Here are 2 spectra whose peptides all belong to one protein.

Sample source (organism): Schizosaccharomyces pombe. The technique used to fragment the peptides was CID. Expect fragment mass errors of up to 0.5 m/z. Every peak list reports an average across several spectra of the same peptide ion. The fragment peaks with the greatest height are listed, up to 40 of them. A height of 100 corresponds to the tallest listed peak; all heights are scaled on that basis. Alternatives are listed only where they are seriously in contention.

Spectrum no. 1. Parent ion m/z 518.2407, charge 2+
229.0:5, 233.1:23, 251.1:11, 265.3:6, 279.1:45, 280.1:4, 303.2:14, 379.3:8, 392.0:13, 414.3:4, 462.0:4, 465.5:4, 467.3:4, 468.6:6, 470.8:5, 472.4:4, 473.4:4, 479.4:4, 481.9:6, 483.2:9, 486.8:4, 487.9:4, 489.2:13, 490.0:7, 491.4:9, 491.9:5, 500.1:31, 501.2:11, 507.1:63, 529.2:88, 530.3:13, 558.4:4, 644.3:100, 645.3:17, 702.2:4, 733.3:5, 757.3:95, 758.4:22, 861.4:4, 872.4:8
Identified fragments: [(303.2, "y_2"), (529.2, "y_4"), (265.3, "y_4^2"), (644.3, "y_5"), (757.3, "y_6"), (379.3, "y_6^2"), (872.4, "y_7"), (279.1, "b_2"), (392.0, "b_3"), (507.1, "b_4"), (733.3, "b_6"), (861.4, "b_7"), (489.2, "b_4-H2O"), (251.1, "a_2"), (530.3, "y_4 13C"), (645.3, "y_5 13C"), (758.4, "y_6 13C")]
First choice: YDIDPEQR - secure, 99%

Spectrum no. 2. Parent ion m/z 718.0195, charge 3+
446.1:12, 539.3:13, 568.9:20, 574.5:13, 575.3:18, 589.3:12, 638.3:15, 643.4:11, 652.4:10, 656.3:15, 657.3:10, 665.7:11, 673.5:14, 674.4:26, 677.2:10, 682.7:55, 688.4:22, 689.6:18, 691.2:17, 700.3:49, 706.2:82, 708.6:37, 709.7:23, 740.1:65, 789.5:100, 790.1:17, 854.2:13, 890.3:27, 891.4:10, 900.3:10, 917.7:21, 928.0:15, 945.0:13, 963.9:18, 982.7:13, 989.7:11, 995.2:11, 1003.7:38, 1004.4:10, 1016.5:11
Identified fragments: [(574.5, "y_5"), (688.4, "y_6"), (989.7, "y_9"), (568.9, "y_10^2"), (740.1, "y_13^2"), (982.7, "y_18^2"), (575.3, "b_6"), (674.4, "b_7"), (1016.5, "b_10"), (854.2, "b_16^2"), (1003.7, "b_19^2"), (656.3, "b_7-H2O"), (446.1, "y_8^2 or y_4"), (673.5, "b_13-H2O^2 or y_12-H2O^2"), (682.7, "y_12^2 or b_13^2")]
First choice: STESGIVDQVM(+15.99)VTTNQEGLK - secure, 99%

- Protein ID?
  DNA-directed RNA polymerase II subunit RPB2 (rpb2, Q02061).

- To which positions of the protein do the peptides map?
  YDIDPEQR (655-662), STESGIVDQVMVTTNQEGLK (932-951).

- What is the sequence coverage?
  Residue count: 28 covered of 1210 total (2%).